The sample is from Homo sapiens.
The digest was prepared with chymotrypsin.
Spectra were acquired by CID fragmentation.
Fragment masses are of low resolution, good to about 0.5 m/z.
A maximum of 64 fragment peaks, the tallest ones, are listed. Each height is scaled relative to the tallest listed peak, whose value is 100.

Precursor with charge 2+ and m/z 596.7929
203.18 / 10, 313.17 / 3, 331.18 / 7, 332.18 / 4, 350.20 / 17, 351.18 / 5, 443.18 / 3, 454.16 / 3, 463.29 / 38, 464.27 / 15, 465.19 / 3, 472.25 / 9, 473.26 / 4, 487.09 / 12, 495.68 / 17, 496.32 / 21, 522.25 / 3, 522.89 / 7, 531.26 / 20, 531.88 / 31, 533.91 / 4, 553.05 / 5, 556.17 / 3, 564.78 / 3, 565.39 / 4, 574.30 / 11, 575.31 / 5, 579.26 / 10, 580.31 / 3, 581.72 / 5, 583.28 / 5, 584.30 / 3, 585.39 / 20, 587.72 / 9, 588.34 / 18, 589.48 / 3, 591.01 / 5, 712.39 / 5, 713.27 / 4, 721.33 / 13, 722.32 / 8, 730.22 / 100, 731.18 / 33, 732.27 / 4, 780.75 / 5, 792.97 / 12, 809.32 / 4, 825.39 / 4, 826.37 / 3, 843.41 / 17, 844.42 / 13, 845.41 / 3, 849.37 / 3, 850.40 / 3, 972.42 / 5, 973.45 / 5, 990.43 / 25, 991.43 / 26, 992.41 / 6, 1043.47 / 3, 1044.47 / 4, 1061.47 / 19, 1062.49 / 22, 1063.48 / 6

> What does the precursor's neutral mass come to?
The value is 1191.571 Da, the product of (m/z − 1.00728) and 2.

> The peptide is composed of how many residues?
The peptide is 10 residues long.

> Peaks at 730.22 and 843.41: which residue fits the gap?
Between the peaks lies a gap of 113.19, matching leucine or isoleucine (L/I), for which the residue mass is 113.08.

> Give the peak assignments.
203.18 [y2] | 350.20 [y3] | 463.29 [y4] | 721.33 [y6] | 849.37 [y7] | 472.25 [b4] | 730.22 [b6] | 843.41 [b7] | 990.43 [b8] | 1061.47 [b9] | 574.30 [y5-H2O] | 454.16 [b4-H2O] | 583.28 [b5-H2O] | 712.39 [b6-H2O] | 825.39 [b7-H2O] | 972.42 [b8-H2O] | 1043.47 [b9-H2O] | 1044.47 [b9-NH3] | 587.72 [precursor-H2O²⁺] | 351.18 [y3 isotope] | 464.27 [y4 isotope] | 473.26 [b4 isotope] | 575.31 [y5-H2O isotope] | 722.32 [y6 isotope] | 731.18 [b6 isotope]

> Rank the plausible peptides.
1. ETLQEELM(ox)AL 99%

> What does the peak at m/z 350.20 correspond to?
What appears at m/z 350.20 is y3, namely the last 3 residues (MAL), charge 1+.

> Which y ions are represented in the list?
y2, y3, y4, y6 and y7.